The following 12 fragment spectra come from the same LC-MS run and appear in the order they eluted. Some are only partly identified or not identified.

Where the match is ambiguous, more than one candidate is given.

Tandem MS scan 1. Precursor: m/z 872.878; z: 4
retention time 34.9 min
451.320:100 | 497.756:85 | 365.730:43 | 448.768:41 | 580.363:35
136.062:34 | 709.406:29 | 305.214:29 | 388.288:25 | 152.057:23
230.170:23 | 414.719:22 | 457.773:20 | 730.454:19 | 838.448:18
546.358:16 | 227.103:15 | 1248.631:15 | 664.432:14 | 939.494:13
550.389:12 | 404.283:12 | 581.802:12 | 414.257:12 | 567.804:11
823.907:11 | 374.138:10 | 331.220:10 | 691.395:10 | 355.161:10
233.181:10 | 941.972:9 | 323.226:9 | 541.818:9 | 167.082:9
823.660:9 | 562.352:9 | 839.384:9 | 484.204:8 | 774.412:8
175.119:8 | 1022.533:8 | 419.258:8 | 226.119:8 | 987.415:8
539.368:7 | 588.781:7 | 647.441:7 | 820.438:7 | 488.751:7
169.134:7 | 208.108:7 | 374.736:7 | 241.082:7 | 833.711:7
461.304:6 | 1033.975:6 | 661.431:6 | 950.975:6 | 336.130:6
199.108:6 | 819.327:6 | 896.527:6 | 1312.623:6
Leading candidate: [TMTpro]-VTRS[Phospho]PS[Phospho]PAPQEEHS[Phospho]EPEM[Oxidation]TEEEK[TMTpro], 95%
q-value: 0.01
Ions assigned: y(1) = 451.320, y(2) = 580.363, y(3) = 709.406, y(4) = 838.448, y(5) = 939.494, y(8) = 1312.623, b(1) = 404.283, b(3) = 661.431, b(3)^2 = 331.220, b(4)^2 = 414.719, y(2)-H2O = 562.352, y(3)-H2O = 691.395, y(4)-H2O = 820.438, y(6)-CH4SO = 1022.533, y(8)-CH4SO = 1248.631, b(4)-H3PO4 = 730.454, b(4)-H3PO4^2 = 365.730, b(5)-H3PO4^2 = 414.257, b(6)-H3PO4^2 = 497.756, b(8)-H3PO4^2 = 581.802, EP-CO internal = 199.108, PQ internal = 226.119, EP internal = 227.103, PQE internal = 355.161, PEM[Oxidation] internal = 374.138, PQEE internal = 484.204, intact tag = 305.214

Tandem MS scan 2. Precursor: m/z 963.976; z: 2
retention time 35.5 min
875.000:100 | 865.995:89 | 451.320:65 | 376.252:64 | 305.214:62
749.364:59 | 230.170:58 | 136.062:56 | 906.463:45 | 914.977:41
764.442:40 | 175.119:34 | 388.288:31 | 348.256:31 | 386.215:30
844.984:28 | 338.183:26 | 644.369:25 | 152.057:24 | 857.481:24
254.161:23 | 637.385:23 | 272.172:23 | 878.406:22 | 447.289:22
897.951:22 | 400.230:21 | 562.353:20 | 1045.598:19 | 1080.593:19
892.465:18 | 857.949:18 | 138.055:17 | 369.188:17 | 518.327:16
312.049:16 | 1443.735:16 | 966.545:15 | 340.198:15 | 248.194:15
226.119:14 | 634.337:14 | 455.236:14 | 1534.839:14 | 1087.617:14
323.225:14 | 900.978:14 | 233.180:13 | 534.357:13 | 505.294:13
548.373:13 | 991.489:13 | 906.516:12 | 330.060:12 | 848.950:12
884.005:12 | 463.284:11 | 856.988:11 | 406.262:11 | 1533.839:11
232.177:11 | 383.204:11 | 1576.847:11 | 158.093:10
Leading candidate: [TMTpro]-AAAGS[Phospho]PRS[Phospho]PGPLPGAR isolated at M+1, 85%; something unlisted, 15%
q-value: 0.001
Ions assigned: y(1) = 175.119, y(4) = 400.230, y(8) = 764.442, b(1) = 376.252, b(2) = 447.289, b(3) = 518.327, y(1)-NH3 = 158.093, y(4)-NH3 = 383.204, b(5)-H3PO4 = 644.369, a(1) = 348.256, intact tag = 305.214

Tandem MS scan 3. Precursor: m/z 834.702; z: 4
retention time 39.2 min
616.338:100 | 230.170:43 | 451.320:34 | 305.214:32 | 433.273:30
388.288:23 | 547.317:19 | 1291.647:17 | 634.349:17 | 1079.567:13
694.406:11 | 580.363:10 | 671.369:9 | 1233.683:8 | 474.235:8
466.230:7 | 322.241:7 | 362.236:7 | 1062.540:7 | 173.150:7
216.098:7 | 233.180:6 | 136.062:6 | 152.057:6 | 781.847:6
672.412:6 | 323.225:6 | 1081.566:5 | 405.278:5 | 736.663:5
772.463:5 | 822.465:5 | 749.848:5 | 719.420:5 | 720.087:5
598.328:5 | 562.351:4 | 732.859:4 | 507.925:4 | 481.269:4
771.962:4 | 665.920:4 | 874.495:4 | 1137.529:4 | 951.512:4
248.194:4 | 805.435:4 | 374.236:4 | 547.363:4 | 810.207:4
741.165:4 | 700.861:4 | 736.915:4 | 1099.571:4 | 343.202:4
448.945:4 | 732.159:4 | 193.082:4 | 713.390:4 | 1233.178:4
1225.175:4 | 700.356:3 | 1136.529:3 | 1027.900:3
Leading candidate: [TMTpro]-QNS[Phospho]PPVGDK[TMTpro]K[TMTpro]PDQEQNEK[TMTpro] isolated at M+1, 99%
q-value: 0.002
Ions assigned: y(1) = 451.320, y(2) = 580.363, y(3) = 694.406, y(4) = 822.465, y(5) = 951.512, y(6) = 1079.567, y(8) = 1291.647, y(10)^3 = 719.420, y(15)^3 = 874.495, b(1) = 433.273, b(2) = 547.317, y(2)-H2O = 562.351, y(4)-NH3 = 805.435, y(6)-NH3 = 1062.540, b(3)-H3PO4 = 616.338, b(4)-H3PO4 = 713.390, b(8)-H3PO4 = 1081.566, a(1) = 405.278, PPVGD internal = 466.230, intact tag = 305.214

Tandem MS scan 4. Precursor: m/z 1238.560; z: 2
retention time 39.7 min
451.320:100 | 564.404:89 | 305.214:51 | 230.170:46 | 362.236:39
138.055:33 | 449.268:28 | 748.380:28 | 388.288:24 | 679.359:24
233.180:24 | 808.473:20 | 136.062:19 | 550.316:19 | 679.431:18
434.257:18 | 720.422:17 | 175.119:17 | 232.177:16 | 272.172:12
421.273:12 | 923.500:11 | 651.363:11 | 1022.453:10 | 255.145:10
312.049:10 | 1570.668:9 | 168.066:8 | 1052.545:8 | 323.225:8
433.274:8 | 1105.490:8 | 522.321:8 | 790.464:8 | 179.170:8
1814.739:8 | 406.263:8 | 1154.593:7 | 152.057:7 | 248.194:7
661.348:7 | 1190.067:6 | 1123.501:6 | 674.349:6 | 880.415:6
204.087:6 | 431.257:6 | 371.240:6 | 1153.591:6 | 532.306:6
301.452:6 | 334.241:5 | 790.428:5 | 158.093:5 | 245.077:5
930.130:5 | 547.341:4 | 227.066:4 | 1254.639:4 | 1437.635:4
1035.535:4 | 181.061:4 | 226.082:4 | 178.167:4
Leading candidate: [TMTpro]-GSTES[Phospho]C[Carbamidomethyl]NTTTEDEDLK[TMTpro] isolated at M+1, 98%
Ions assigned: y(1) = 451.320, y(2) = 564.404, y(3) = 679.431, y(4) = 808.473, y(5) = 923.500, y(6) = 1052.545, y(7) = 1153.591, y(8) = 1254.639, b(1) = 362.236, b(2) = 449.268, b(3) = 550.316, b(4) = 679.359, y(4)-H2O = 790.464, b(2)-H2O = 431.257, b(3)-H2O = 532.306, b(4)-H2O = 661.348, b(5)-H3PO4 = 748.380, b(7)-H3PO4 = 1022.453, b(8)-H3PO4 = 1123.501, a(1) = 334.241, a(2) = 421.273, a(3) = 522.321, a(4) = 651.363, ED-H2O internal = 227.066, ED internal = 245.077, intact tag = 305.214, y(7) 13C = 1154.593

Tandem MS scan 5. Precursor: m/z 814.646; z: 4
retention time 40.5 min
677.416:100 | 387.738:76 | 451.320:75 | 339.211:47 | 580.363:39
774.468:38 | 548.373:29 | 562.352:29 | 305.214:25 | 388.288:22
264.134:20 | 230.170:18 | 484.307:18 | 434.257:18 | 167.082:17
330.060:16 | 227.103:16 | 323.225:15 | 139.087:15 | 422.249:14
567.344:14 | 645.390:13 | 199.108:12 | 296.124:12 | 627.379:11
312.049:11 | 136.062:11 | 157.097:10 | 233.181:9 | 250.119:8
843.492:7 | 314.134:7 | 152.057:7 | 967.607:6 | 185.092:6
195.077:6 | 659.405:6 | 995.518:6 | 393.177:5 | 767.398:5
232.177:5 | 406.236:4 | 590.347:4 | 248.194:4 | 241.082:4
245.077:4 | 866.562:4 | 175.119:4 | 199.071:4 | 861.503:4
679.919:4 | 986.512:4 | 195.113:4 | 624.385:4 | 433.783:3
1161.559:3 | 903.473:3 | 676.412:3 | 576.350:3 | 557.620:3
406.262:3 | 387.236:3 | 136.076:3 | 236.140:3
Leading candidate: [TMTpro]-RT[Phospho]PT[Phospho]M[Oxidation]PQEEAAAC[Carbamidomethyl]PPHILPPEK[TMTpro] isolated at M+1, 50%; [TMTpro]-RT[Phospho]PT[Phospho]M[Oxidation]PQ[Deamidated]EEAAAC[Carbamidomethyl]PPHILPPEK[TMTpro], 5%; something unlisted, 45%
Ions assigned (best match): y(1) = 451.320, y(2) = 580.363, y(3) = 677.416, y(3)^2 = 339.211, y(4) = 774.468, y(4)^2 = 387.738, y(2)-H2O = 562.352, y(3)-H2O = 659.405, PP internal = 195.113, PE-CO internal = 199.108, PE internal = 227.103, intact tag = 305.214

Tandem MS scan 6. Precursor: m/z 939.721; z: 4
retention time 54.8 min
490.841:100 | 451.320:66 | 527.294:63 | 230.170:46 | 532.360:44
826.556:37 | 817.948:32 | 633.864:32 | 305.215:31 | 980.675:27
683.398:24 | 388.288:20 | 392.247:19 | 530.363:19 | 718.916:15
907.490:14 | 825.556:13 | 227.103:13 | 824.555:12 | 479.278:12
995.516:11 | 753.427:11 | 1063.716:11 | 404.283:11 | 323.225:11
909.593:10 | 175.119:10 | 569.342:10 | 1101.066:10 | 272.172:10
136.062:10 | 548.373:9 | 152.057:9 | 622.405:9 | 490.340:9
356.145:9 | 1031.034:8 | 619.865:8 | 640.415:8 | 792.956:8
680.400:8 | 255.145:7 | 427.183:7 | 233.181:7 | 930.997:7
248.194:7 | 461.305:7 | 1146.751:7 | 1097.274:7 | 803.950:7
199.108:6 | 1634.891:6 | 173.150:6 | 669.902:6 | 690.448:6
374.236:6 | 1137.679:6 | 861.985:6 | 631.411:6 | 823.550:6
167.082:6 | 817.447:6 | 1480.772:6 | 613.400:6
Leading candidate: [TMTpro]-SSPK[TMTpro]EEVAS[Phospho]EPEEAAS[Phospho]PTT[Phospho]PK[TMTpro]K[TMTpro], 95%
Ions assigned: y(1) = 451.320, y(3) = 980.675, y(3)^2 = 490.841, y(6)^2 = 680.400, b(1) = 392.247, b(2) = 479.278, b(5) = 1137.679, b(5)^2 = 569.342, b(6)^2 = 633.864, b(7)^2 = 683.398, b(8)^2 = 718.916, y(4)-H3PO4 = 1063.716, y(4)-H3PO4^2 = 532.360, y(6)-H3PO4^2 = 631.411, b(9)-H3PO4^2 = 753.427, b(10)-H3PO4 = 1634.891, b(10)-H3PO4^2 = 817.948, b(12)-H3PO4^2 = 930.997, b(13)-H3PO4^2 = 995.516, b(14)-H3PO4^2 = 1031.034, PT internal = 199.108, EP internal = 227.103, EPE internal = 356.145, PEEA internal = 427.183, PK[TMTpro] internal = 530.363, intact tag = 305.215

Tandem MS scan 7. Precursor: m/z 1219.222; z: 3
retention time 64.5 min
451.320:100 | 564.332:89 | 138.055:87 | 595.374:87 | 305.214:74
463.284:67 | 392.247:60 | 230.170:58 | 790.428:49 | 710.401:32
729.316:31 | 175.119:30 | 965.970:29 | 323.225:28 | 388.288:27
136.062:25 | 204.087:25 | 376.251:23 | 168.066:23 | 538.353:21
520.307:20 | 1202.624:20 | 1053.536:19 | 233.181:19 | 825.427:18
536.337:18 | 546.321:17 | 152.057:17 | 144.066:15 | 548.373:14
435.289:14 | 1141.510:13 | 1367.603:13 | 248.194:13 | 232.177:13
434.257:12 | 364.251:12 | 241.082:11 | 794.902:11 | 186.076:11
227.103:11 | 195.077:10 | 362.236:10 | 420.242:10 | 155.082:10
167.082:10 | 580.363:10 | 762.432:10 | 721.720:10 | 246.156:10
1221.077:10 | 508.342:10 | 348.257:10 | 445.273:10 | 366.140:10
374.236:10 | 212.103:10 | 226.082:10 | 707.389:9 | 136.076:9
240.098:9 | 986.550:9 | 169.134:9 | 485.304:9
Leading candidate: [TMTpro]-SATPEPVTDNRDVEDM[Oxidation]ELS[Phospho]DVEDDGSK[TMTpro] isolated at M+1, 98%
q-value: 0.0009
Ions assigned: y(1) = 451.320, y(2) = 538.353, y(3) = 595.374, y(4) = 710.401, y(5) = 825.427, y(7) = 1053.536, b(1) = 392.247, b(2) = 463.284, b(3) = 564.332, b(5) = 790.428, b(7) = 986.550, b(9) = 1202.624, b(15)^2 = 965.970, b(2)-H2O = 445.273, b(3)-H2O = 546.321, a(1) = 364.251, a(2) = 435.289, a(3) = 536.337, a(5) = 762.432, PE internal = 227.103, intact tag = 305.214

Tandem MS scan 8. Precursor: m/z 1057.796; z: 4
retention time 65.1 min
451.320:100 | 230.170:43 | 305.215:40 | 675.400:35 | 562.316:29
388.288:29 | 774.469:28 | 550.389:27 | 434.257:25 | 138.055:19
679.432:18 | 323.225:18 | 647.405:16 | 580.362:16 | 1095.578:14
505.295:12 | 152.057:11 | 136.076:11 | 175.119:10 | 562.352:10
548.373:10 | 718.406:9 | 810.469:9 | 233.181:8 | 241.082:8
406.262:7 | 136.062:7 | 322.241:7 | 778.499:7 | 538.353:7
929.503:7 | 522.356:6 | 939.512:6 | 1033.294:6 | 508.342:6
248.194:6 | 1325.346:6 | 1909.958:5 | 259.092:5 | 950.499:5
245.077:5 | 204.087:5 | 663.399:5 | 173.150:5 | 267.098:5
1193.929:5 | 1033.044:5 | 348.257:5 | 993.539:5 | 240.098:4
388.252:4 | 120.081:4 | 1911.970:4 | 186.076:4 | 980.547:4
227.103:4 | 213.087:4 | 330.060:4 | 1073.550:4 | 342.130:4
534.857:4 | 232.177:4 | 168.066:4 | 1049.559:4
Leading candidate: [TMTpro]-EAGIVHS[Phospho]DAEK[TMTpro]EQEEEEQK[TMTpro]QEMEVK[TMTpro] isolated at M+2, 95%
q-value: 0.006
Ions assigned: y(1) = 451.320, y(2) = 550.389, y(3) = 679.432, y(4) = 810.469, y(5) = 939.512, b(1) = 434.257, b(2) = 505.295, b(3) = 562.316, b(4) = 675.400, b(5) = 774.469, y(6)-H2O = 1049.559, b(7)-H3PO4 = 980.547, b(8)-H3PO4 = 1095.578, a(1) = 406.262, a(4) = 647.405, EE-H2O internal = 241.082, EE internal = 259.092, EK[TMTpro] internal = 562.352, intact tag = 305.215

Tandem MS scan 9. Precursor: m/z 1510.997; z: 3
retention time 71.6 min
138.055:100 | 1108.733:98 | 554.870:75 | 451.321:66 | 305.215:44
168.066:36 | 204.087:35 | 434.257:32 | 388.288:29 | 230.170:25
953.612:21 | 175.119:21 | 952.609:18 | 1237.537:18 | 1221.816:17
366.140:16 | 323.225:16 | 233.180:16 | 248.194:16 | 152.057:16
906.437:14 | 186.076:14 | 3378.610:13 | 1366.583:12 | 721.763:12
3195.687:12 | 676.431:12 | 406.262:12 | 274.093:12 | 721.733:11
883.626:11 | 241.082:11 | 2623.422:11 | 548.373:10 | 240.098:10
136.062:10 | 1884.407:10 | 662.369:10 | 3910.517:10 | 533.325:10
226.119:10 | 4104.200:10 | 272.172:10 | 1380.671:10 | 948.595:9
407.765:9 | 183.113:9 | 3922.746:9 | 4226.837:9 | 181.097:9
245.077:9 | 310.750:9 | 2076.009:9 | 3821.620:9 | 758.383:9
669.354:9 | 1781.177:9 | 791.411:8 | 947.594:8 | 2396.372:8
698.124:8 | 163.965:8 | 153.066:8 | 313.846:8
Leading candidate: [TMTpro]-EVEEDSEDEEM[Oxidation]S[Phospho]EDEDDS[Phospho]SGEEEVVIPQK[TMTpro]K[TMTpro] isolated at M+1, 35%; [TMTpro]-EVEEDSEDEEM[Oxidation]SEDEDDS[Phospho]S[Phospho]GEEEVVIPQK[TMTpro]K[TMTpro] isolated at M+1, 25%; [TMTpro]-EVEEDSEDEEM[Oxidation]S[Phospho]EDEDDSS[Phospho]GEEEVVIPQK[TMTpro]K[TMTpro] isolated at M+1, 25%
Ions assigned (best match): y(1) = 451.321, y(2) = 883.626, y(4) = 1108.733, y(4)^2 = 554.870, y(5) = 1221.816, b(1) = 434.257, b(2) = 533.325, b(3) = 662.369, b(4) = 791.411, b(5) = 906.437, b(8) = 1237.537, b(9) = 1366.583, a(1) = 406.262, intact tag = 305.215

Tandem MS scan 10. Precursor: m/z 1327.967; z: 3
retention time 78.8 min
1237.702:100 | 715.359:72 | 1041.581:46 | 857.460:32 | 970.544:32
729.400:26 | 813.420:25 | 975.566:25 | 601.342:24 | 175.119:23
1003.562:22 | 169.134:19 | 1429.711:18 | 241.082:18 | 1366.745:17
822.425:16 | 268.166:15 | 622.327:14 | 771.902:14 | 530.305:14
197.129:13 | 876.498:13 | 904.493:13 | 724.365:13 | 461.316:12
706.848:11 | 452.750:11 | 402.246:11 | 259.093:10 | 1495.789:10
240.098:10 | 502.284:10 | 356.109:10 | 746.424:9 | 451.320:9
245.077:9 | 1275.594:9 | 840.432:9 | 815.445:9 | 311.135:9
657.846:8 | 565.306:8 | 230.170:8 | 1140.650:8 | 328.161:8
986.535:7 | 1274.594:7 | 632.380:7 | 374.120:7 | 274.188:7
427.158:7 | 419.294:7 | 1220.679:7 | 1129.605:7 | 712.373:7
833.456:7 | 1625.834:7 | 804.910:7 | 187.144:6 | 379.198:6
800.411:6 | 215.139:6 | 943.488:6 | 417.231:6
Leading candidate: [TMTpro]-RGNNSAVGS[Phospho]NADLTIEEDEEEEPVALQQAQQVR isolated at M+1, 99%
Ions assigned: y(1) = 175.119, y(2) = 274.188, y(3) = 402.246, y(4) = 530.305, y(5) = 601.342, y(6) = 729.400, y(7) = 857.460, y(8) = 970.544, y(9) = 1041.581, y(10) = 1140.650, y(11) = 1237.702, y(12) = 1366.745, y(13) = 1495.789, b(1) = 461.316, b(3) = 632.380, b(4) = 746.424, b(5) = 833.456, b(5)^2 = 417.231, b(6) = 904.493, b(6)^2 = 452.750, b(7) = 1003.562, b(7)^2 = 502.284, y(6)-NH3 = 712.373, y(7)-NH3 = 840.432, y(11)-NH3 = 1220.679, b(5)-H2O = 815.445, b(7)-NH3 = 986.535, b(9)-H3PO4 = 1129.605, b(9)-H3PO4^2 = 565.306, b(10)-H3PO4^2 = 622.327, b(11)-H3PO4^2 = 657.846, b(12)-H3PO4 = 1429.711, b(12)-H3PO4^2 = 715.359, b(13)-H3PO4^2 = 771.902, b(14)-H3PO4^2 = 822.425, b(16)-H3PO4^2 = 943.488, a(6) = 876.498, a(7) = 975.566, PV-CO internal = 169.134, LT-CO internal = 187.144, PV internal = 197.129, LT internal = 215.139, EE-H2O internal = 241.082, ED internal = 245.077, EE internal = 259.093, PVA internal = 268.166, QQA internal = 328.161, EED-H2O internal = 356.109, EED internal = 374.120

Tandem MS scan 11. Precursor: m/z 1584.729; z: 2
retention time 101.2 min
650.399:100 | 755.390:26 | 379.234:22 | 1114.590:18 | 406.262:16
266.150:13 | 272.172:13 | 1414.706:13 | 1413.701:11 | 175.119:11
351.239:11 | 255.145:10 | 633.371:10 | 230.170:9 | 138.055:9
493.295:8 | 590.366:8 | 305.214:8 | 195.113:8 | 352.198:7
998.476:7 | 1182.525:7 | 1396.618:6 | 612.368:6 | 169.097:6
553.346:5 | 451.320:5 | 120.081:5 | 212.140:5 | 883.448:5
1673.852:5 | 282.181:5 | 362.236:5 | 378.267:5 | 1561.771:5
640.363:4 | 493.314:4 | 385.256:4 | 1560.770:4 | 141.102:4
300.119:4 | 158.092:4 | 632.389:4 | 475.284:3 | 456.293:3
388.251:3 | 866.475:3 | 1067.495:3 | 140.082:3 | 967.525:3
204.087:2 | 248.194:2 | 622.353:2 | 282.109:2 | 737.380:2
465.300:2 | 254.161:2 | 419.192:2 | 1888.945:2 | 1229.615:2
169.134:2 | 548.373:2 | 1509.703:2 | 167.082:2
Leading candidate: [TMTpro]-TSFDQDS[Phospho]DVDIFPSDFTSEPPALPR isolated at M+1, 99%
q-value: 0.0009
Ions assigned: y(1) = 175.119, y(2) = 272.172, y(3) = 385.256, y(4) = 456.293, y(5) = 553.346, y(6) = 650.399, y(8) = 866.475, y(9) = 967.525, y(10) = 1114.590, y(11) = 1229.615, y(13) = 1413.701, y(14) = 1560.770, y(15) = 1673.852, b(1) = 406.262, b(2) = 493.295, b(3) = 640.363, b(4) = 755.390, b(5) = 883.448, b(6) = 998.476, y(1)-NH3 = 158.092, y(2)-H2O = 254.161, y(2)-NH3 = 255.145, y(6)-NH3 = 633.371, b(2)-H2O = 475.284, b(3)-H2O = 622.353, b(4)-H2O = 737.380, b(7)-H3PO4 = 1067.495, b(8)-H3PO4 = 1182.525, b(10)-H3PO4 = 1396.618, b(11)-H3PO4 = 1509.703, a(1) = 378.267, a(2) = 465.300, a(3) = 612.368, PA-CO internal = 141.102, PA internal = 169.097, PP internal = 195.113, PPA internal = 266.150, PSD-H2O internal = 282.109, PAL internal = 282.181, PSD internal = 300.119, PPAL internal = 379.234, F immonium = 120.081, intact tag = 305.214, y(13) 13C = 1414.706, y(14) 13C = 1561.771

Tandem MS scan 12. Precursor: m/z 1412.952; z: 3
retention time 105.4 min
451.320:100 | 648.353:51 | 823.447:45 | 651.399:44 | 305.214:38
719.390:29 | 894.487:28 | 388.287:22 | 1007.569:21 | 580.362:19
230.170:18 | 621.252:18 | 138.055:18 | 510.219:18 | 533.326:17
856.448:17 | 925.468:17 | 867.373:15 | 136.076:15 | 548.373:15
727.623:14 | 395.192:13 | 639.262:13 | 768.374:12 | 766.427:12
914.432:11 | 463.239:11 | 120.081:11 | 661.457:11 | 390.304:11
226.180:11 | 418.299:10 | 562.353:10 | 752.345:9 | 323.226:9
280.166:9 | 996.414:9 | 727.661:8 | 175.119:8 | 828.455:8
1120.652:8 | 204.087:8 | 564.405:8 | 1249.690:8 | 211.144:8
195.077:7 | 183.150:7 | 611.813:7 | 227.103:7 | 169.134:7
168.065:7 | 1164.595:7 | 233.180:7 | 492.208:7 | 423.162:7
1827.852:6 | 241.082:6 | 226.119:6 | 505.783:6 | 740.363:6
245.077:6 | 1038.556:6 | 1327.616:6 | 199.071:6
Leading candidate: [TMTpro]-LDDAHS[Phospho]LGSGAGEGY[Phospho]EPIS[Phospho]DDELDEILAGDAEK[TMTpro], 35%; [TMTpro]-LDDAHS[Phospho]LGS[Phospho]GAGEGYEPIS[Phospho]DDELDEILAGDAEK[TMTpro], 35%; [TMTpro]-LDDAHS[Phospho]LGS[Phospho]GAGEGY[Phospho]EPISDDELDEILAGDAEK[TMTpro], 25%
Ions assigned (best match): y(1) = 451.320, y(2) = 580.362, y(3) = 651.399, y(4) = 766.427, y(5) = 823.447, y(6) = 894.487, y(7) = 1007.569, y(8) = 1120.652, y(9) = 1249.690, b(1) = 418.299, b(2) = 533.326, b(3) = 648.353, b(4) = 719.390, b(5) = 856.448, y(2)-H2O = 562.353, b(6)-H3PO4 = 925.468, b(6)-H3PO4^2 = 463.239, b(7)-H3PO4 = 1038.556, a(1) = 390.304, a(5) = 828.455, PI-CO internal = 183.150, PI internal = 211.144, EP internal = 227.103, DE internal = 245.077, Y immonium = 136.076, intact tag = 305.214

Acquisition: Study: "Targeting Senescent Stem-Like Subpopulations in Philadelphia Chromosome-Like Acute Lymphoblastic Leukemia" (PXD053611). The sample was obtained from Mus musculus. Proteins were digested with trypsin. Fragmentation was carried out by HCD, with Q Exactive HF as the instrument.